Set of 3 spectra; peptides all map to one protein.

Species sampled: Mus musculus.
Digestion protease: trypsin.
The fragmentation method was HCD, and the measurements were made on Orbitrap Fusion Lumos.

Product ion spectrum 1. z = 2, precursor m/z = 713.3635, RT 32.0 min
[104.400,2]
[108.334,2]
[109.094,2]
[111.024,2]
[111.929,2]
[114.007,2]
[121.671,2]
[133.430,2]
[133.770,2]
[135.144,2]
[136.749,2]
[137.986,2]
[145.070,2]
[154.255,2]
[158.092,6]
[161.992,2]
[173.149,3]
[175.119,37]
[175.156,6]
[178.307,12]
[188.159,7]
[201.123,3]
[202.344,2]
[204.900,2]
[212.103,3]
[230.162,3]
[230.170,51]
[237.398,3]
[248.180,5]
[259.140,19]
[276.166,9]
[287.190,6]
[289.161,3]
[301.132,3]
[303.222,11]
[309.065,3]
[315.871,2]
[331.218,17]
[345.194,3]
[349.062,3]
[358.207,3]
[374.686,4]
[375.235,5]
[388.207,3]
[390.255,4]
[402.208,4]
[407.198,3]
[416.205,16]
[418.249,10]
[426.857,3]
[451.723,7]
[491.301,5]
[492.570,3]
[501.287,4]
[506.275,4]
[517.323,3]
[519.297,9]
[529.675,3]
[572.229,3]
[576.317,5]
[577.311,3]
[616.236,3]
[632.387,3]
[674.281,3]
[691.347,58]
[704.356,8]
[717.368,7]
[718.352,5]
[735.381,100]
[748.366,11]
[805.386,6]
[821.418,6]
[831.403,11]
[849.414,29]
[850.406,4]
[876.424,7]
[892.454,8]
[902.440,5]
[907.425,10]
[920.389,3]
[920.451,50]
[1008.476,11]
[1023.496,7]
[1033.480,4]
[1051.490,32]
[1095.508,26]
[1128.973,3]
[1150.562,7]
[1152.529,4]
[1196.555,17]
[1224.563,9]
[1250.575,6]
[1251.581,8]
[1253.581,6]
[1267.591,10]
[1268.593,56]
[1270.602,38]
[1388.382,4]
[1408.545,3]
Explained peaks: 175.119 (y1 +R), 276.166 (y2 +T), 375.235 (y3 +V), 506.275 (y4 +M), 577.311 (y5 +A), 735.381 (y7 +GT), 850.406 (y8 +D), 907.425 (y9 +G), 1008.476 (y10 +T), 1095.508 (y11 +S), 331.218 (b1 +(+229.16)-T), 418.249 (b2 +S), 519.297 (b3 +T), 576.317 (b4 +G), 691.347 (b5 +D), 748.366 (b6 +G), 849.414 (b7 +T), 920.451 (b8 +A), 1051.490 (b9 +M), 1150.562 (b10 +V), 158.092 (y1-NH3), 259.140 (y2-NH3), 358.207 (y3-NH3), 717.368 (y7-H2O), 718.352 (y7-NH3), 501.287 (b3-H2O), 831.403 (b7-H2O), 902.440 (b8-H2O), 1033.480 (b9-H2O), 303.222 (a1), 390.255 (a2), 491.301 (a3), 821.418 (a7), 892.454 (a8), 1023.496 (a9), 704.356 (precursor-H2O 2+), 201.123 (internal-VT), 230.170 (cleaved tag)
Peptide matches:
#1 (+229.16)-TSTGDGTAMVTR, probability 99%

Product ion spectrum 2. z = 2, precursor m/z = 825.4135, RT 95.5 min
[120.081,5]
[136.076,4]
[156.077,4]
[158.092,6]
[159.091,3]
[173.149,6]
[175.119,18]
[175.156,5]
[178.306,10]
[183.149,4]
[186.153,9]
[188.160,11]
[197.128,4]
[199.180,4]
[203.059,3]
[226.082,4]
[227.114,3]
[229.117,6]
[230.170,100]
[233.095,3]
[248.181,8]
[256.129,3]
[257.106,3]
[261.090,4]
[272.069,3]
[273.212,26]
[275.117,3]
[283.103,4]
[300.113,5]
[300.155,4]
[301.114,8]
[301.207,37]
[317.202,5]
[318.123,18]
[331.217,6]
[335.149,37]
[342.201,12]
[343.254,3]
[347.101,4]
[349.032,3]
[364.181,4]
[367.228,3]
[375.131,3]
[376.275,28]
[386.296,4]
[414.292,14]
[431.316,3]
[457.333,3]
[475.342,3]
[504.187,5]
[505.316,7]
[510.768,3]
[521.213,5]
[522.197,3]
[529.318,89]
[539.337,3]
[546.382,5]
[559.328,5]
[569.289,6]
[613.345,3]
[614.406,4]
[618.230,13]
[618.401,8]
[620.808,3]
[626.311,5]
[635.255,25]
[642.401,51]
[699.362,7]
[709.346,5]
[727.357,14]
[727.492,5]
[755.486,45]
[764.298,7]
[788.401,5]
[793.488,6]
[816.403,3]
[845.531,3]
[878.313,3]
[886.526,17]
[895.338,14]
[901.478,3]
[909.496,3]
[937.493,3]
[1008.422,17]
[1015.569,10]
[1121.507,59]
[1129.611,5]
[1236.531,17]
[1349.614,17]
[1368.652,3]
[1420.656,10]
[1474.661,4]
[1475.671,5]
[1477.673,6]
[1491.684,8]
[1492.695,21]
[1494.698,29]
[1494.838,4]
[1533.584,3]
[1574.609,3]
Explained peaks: 175.119 (y1 +R), 335.149 (y2 +C(+57.02)), 521.213 (y4 +GE), 635.255 (y5 +N), 764.298 (y6 +E), 895.338 (y7 +M), 1008.422 (y8 +L), 1121.507 (y9 +L), 1236.531 (y10 +D), 1349.614 (y11 +L), 301.207 (b1 +(+229.16)-A), 414.292 (b2 +L), 529.318 (b3 +D), 642.401 (b4 +L), 755.486 (b5 +L), 886.526 (b6 +M), 1015.569 (b7 +E), 1129.611 (b8 +N), 158.092 (y1-NH3), 318.123 (y2-NH3), 504.187 (y4-NH3), 618.230 (y5-NH3), 878.313 (y7-NH3), 273.212 (a1), 386.296 (a2), 614.406 (a4), 727.492 (a5), 816.403 (precursor-H2O 2+), 229.117 (internal-LD), 233.095 (internal-ME-CO), 261.090 (internal-ME), 283.103 (internal-ENG-H2O), 301.114 (internal-ENG), 342.201 (internal-LDL), 347.101 (internal-GEC(+57.02)), 375.131 (internal-MEN), 230.170 (cleaved tag)
Peptide matches:
#1 (+229.16)-ALDLLMENGEC(+57.02)R, probability 99%

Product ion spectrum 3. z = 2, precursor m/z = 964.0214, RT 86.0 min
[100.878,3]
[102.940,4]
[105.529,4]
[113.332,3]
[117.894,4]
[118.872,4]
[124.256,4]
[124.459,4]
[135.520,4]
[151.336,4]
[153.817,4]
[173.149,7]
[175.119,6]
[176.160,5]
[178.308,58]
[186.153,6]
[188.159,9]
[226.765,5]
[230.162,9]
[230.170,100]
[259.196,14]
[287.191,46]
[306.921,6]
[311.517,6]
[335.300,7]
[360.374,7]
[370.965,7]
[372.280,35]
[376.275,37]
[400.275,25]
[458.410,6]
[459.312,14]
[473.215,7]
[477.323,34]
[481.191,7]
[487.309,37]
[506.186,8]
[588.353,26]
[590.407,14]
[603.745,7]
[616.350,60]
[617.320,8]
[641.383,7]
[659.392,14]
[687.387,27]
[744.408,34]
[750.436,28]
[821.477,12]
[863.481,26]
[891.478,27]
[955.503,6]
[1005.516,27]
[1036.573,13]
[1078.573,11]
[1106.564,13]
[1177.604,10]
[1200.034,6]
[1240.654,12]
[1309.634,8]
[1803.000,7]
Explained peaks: 376.275 (y1 +K(+229.16)), 477.323 (y2 +T), 590.407 (y3 +L), 750.436 (y4 +C(+57.02)), 821.477 (y5 +A), 1036.573 (y7 +NT), 1240.654 (y9 +GF), 287.191 (b1 +(+229.16)-G), 400.275 (b2 +L), 487.309 (b3 +S), 616.350 (b4 +E), 687.387 (b5 +A), 744.408 (b6 +G), 891.478 (b7 +F), 1005.516 (b8 +N), 1106.564 (b9 +T), 1177.604 (b10 +A), 259.196 (a1), 372.280 (a2), 459.312 (a3), 588.353 (a4), 659.392 (a5), 863.481 (a7), 1078.573 (a9), 955.503 (precursor-NH3 2+), 230.170 (cleaved tag)
Peptide matches:
#1 (+229.16)-GLSEAGFNTAC(+57.02)LTK(+229.16), probability 99%

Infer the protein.
Succinate dehydrogenase [ubiquinone] flavoprotein subunit, mitochondrial (Sdha, Q8K2B3).

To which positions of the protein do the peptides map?
GLSEAGFNTACLTK (79-92), ALDLLMENGECR (221-232), TSTGDGTAMVTR (271-282).

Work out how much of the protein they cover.
The sequence coverage is 38 of 664 residues, equal to 6%.